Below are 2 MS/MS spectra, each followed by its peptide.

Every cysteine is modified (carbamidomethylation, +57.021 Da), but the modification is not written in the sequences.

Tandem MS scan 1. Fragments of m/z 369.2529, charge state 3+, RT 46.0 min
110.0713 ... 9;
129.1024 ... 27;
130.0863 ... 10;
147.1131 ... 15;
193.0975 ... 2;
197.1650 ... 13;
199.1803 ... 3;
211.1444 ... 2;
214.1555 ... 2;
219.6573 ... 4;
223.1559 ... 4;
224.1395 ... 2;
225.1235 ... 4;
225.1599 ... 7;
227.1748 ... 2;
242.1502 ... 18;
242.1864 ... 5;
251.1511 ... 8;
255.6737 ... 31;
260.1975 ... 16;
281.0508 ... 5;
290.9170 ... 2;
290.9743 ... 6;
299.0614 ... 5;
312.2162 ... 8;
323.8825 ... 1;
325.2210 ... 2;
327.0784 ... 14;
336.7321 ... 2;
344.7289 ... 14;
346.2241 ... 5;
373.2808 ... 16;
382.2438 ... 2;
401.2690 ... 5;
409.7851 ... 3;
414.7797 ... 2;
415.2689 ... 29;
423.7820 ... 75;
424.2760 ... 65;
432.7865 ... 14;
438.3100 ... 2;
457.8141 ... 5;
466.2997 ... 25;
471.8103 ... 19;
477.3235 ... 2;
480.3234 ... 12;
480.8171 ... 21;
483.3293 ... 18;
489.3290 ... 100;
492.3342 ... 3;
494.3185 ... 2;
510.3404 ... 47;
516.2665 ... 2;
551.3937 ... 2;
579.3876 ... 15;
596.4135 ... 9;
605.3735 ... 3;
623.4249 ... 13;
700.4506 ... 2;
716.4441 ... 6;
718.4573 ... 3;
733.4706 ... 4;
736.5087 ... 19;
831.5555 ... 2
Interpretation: KIQILHILK (prob. 0.99)
Intensity explained: 85% | Backbone bonds with an ion: 8 of 8
Ions assigned: imm(H) = 110.0713, y1-H2O = 129.1024, y1-NH3 = 130.0863, y1 = 147.1131, int IL-CO = 199.1803, int IQ-CO = 214.1555, int LH-CO = 223.1559, b2-NH3 = 225.1599, int IL = 227.1748, int IQ = 242.1502, b2 = 242.1864, int LH = 251.1511, y4^2 = 255.6737, y2 = 260.1975, y5^2 = 312.2162, y3 = 373.2808, b7-H2O^2 = 414.7797, b7-NH3^2 = 415.2689, b7^2 = 423.7820, y7-NH3^2 = 424.2760, y7^2 = 432.7865, b4-NH3 = 466.2997, b8-NH3^2 = 471.8103, b8^2 = 480.3234, y8-NH3^2 = 480.8171, b4 = 483.3293, y8^2 = 489.3290, y4 = 510.3404, b5-NH3 = 579.3876, b5 = 596.4135, y5 = 623.4249, b6-NH3 = 716.4441, b6 = 733.4706, y6 = 736.5087

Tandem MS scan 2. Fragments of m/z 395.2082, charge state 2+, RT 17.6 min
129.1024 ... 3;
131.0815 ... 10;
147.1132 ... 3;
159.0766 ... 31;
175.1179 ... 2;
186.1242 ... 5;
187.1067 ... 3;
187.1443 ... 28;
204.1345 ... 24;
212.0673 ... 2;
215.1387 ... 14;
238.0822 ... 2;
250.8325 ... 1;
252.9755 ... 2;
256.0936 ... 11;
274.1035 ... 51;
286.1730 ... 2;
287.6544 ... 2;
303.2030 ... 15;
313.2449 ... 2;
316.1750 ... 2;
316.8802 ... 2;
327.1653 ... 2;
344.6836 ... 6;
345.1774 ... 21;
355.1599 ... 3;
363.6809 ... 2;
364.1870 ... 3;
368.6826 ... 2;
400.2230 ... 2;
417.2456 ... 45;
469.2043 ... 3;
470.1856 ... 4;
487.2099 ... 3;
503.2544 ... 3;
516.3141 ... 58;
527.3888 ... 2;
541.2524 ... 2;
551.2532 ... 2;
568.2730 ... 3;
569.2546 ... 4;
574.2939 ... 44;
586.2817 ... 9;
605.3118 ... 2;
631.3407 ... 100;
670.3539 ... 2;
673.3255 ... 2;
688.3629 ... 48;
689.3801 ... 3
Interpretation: TGDVNVGK (prob. 0.98)
Intensity explained: 76% | Backbone bonds with an ion: 7 of 7
Ions assigned: y1-H2O = 129.1024, a2 = 131.0815, y1 = 147.1132, b2 = 159.0766, y2-H2O = 186.1242, y2-NH3 = 187.1067, y2 = 204.1345, b3-H2O = 256.0936, b3 = 274.1035, y3-NH3 = 286.1730, y3 = 303.2030, y6^2 = 316.1750, y7^2 = 344.6836, b4-H2O = 355.1599, y4-NH3 = 400.2230, y4 = 417.2456, b5-H2O = 469.2043, b5-NH3 = 470.1856, b5 = 487.2099, y5 = 516.3141, b6-H2O = 568.2730, b6-NH3 = 569.2546, b6 = 586.2817, y6 = 631.3407, y7-H2O = 670.3539, y7 = 688.3629

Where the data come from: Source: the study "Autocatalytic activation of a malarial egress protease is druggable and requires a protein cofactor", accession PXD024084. Sample species: Plasmodium falciparum 3D7. The study examines how the malaria parasite egress protease SERA6 is activated at egress. Internally HA-tagged SERA6 (SERA6-mTAP) was immunoprecipitated from schizonts sampled over the course of egress. Coomassie-stained gel bands were analysed by peptide mapping to define the processed SERA6 species and co-purifying proteins. Schizont lysates were immunoprecipitated with anti-HA magnetic beads, separated by SDS-PAGE, and Coomassie bands were excised and digested in-gel with trypsin. Nano-LC on a C18 EasySpray column, DDA on an Orbitrap Fusion Lumos. Digestion: trypsin. The instrument was Orbitrap Fusion Lumos, and the fragmentation method was CID.